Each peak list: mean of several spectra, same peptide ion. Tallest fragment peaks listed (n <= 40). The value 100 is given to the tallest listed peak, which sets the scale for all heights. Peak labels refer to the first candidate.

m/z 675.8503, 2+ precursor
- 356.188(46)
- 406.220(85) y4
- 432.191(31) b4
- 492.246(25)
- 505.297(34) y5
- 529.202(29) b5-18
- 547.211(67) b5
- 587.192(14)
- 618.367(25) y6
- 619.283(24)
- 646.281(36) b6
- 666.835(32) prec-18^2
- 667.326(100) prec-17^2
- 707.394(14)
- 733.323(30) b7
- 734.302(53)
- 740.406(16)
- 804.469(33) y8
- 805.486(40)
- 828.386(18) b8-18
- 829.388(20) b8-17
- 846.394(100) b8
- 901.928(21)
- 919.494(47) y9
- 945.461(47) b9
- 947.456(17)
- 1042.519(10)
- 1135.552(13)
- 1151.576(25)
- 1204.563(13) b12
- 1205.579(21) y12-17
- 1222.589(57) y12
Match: KN[Deamidated]GMDVSIVTSAK (prob. 99%)
Stretches of unproven order: N2-M4, T10-A12

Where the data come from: Material from Zea mays was analysed. Peptides were fragmented with CID.